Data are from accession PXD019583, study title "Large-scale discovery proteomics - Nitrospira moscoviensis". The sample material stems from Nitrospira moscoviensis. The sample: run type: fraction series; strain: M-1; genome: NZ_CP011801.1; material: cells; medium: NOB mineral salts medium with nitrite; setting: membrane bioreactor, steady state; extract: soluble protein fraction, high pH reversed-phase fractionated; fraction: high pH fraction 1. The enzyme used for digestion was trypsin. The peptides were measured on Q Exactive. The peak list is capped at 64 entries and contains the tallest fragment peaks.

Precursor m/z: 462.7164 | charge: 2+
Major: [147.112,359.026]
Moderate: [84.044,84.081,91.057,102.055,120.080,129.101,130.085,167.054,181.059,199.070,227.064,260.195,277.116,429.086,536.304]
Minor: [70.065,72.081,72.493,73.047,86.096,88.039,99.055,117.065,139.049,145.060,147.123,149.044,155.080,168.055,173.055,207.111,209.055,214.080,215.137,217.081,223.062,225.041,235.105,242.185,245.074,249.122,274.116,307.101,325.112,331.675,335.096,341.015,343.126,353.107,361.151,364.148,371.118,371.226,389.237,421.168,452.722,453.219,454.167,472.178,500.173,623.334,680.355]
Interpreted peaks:
84.044 imm. E-18
84.081 imm. K-17
86.096 imm. L/I
88.039 imm. D
102.055 a1
120.080 imm. F
129.101 y1-18
130.085 y1-17
147.112 y1
217.081 a2
227.064 b2-18
242.185 y2-18
245.074 b2
260.195 y2
331.675 y6-18^2
364.148 internal SFE
371.118 b4-18
371.226 y3-18
389.237 y3
421.168 internal GSFE
536.304 y4
623.334 y5
680.355 y6
Likeliest peptide: EDGSFEIK
Probability correct: 0.99
Modified residues: none | Molecular formula: C40H61N9O16 | Precursor mass error: -5.8 ppm | Cleavages seen: 6 of 7 | Source protein: Rhamnogalacturonan lyase domain-containing protein (NITMOv2_3655, A0A0K2GHF5) | Measured neutral mass: 923.418 Da | Residues the ladder does not order: E1-D2